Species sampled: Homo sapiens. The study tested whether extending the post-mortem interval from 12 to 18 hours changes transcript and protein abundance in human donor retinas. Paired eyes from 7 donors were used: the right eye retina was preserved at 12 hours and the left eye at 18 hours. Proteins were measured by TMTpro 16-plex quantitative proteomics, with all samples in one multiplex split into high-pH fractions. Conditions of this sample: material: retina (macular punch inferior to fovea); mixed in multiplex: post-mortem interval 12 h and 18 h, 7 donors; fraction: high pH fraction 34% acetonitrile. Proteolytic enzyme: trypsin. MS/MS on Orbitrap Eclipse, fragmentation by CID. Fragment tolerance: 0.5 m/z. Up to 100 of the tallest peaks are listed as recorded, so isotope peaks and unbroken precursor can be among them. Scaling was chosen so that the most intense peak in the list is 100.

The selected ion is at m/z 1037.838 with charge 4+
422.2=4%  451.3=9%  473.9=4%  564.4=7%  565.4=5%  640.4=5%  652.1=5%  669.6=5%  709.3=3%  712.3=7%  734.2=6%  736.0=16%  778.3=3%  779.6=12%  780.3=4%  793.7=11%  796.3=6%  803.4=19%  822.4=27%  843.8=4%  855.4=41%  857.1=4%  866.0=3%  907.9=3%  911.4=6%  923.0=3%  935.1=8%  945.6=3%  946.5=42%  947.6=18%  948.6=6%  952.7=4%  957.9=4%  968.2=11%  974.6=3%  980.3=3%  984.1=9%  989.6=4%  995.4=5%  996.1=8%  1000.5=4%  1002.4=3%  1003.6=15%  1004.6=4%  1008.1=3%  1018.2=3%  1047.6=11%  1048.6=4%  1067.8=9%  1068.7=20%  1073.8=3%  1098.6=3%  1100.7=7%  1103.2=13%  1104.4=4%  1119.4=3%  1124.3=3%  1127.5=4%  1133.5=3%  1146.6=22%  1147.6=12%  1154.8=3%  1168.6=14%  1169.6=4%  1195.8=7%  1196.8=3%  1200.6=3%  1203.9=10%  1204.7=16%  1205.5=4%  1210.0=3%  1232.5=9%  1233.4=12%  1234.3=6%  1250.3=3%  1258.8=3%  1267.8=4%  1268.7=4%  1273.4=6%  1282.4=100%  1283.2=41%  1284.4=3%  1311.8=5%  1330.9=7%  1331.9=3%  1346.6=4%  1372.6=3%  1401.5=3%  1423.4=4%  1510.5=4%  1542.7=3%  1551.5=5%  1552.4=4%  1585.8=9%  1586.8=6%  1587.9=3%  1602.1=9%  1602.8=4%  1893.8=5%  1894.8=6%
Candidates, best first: {"[+304.2071]-LLLADENGHVGGLN[+0.9840]LLAAGAMAGVPAASLVTPADVIK[+304.2071]": "65%", "[+304.2071]-LLLADEN[+0.9840]GHVGGLNLLAAGAMAGVPAASLVTPADVIK[+304.2071]": "30%"}
From protein: Electrogenic aspartate/glutamate antiporter SLC25A12, mitochondrial (SLC25A12, O75746) | Taxon: Homo sapiens
Interpreted peaks under the best match: 451.3 y1; 564.4 y2; 946.5 y6; 1047.6 y7; 1146.6 y8; 1585.8 y13; 793.7 y13^2; 1008.1 y18^2; 712.3 b11^2; 855.4 b14^2; 968.2 b16^2; 1003.6 b17^2; 1067.8 b19^2; 1103.2 b20^2; 1168.6 b21^2; 1203.9 b22^2; 1232.5 b23^2; 1282.4 b24^2; 1551.5 b30^2; 1602.1 b31^2; 947.6 y6 iso1; 1048.6 y7 iso1; 1147.6 y8 iso1; 1586.8 y13 iso1